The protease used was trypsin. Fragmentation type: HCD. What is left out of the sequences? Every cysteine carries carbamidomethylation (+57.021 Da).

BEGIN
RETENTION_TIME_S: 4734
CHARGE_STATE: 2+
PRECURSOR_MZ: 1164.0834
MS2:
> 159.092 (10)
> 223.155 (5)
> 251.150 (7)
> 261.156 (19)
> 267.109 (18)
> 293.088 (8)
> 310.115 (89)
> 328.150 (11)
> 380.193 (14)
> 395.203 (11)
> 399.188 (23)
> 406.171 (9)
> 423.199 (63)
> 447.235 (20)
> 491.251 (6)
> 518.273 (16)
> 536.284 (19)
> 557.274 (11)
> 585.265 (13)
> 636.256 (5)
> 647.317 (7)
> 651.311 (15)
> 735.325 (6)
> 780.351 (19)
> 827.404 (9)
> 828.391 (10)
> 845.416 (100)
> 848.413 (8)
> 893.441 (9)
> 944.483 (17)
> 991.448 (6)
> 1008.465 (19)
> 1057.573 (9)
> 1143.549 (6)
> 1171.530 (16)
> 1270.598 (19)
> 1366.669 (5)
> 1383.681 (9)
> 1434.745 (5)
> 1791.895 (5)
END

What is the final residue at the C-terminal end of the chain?
Lysine, i.e. K.

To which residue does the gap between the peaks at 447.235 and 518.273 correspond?
Measured gap 71.038 versus residue mass 71.037: a match to alanine (A).

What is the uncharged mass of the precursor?
Evaluating 2 × (m/z − 1.00728) gives 2326.152 Da.

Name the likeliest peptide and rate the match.
(+43.01)-EHLIDELDYVLVPTEAWNK
Assignment confidence: 99%

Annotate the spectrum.
159.092 immonium W
223.155 int HL-CO
251.150 int HL
261.156 y2+
310.115 b2+
328.150 int PTE
395.203 a3+
399.188 int PTEA
423.199 b3+
447.235 y3+
491.251 int LDYV
518.273 y4+
536.284 b4+
585.265 int PTEAW
647.317 y5+
651.311 b5+
780.351 b6+
827.404 y7-H2O+
828.391 y7-NH3+
845.416 y7+
893.441 b7+
944.483 y8+
1008.465 b8+
1057.573 y9+
1171.530 b9+
1270.598 b10+
1383.681 b11+
1791.895 y15+

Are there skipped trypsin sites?
Zero.

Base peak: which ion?
The ion observed at m/z 845.416 is y7+. It represents the last 7 residues (PTEAWNK), charge 1+.

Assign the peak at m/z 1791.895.
That's y15+ at m/z 1791.895, in other words the last 15 residues (DELDYVLVPTEAWNK), charge 1+.